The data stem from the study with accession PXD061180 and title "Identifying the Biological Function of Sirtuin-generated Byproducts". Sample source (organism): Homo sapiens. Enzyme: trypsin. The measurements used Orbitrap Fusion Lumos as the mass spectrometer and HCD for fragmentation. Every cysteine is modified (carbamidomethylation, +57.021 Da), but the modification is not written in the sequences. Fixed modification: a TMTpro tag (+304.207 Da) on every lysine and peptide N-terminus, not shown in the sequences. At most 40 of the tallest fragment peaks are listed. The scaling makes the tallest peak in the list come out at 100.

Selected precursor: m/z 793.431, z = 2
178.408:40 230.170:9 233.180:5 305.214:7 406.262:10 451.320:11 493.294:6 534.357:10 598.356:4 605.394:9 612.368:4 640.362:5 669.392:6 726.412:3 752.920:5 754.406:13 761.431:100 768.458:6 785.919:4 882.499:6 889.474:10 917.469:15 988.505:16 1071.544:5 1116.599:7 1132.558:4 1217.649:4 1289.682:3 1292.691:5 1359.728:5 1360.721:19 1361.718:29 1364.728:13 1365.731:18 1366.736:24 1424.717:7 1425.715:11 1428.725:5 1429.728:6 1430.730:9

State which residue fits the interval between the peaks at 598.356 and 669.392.
The gap amounts to 71.036; the matching residue is alanine (A) at residue mass 71.037.

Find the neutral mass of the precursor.
Evaluating 2 × (m/z − 1.00728) gives 1584.847 Da.

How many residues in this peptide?
Its length is 8 residues.

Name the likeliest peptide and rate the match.
1) TSFNYAM(+15.99)K 99%

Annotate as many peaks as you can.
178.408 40 none
230.170 9 none
233.180 5 none
305.214 7 cleaved tag
406.262 10 b1
451.320 11 y1
493.294 6 b2
534.357 10 y2-CH4SO
598.356 4 y2
605.394 9 y3-CH4SO
612.368 4 a3
640.362 5 b3
669.392 6 y3
726.412 3 a4
752.920 5 none
754.406 13 b4
761.431 100 precursor-CH4SO^2+
768.458 6 y4-CH4SO
785.919 4 none
882.499 6 y5-CH4SO
889.474 10 a5
917.469 15 b5
988.505 16 b6
1071.544 5 b7-CH4SO
1116.599 7 y7-CH4SO
1132.558 4 none
1217.649 4 none
1289.682 3 none
1292.691 5 none
1359.728 5 none
1360.721 19 none
1361.718 29 none
1364.728 13 none
1365.731 18 none
1366.736 24 none
1424.717 7 none
1425.715 11 none
1428.725 5 none
1429.728 6 none
1430.730 9 none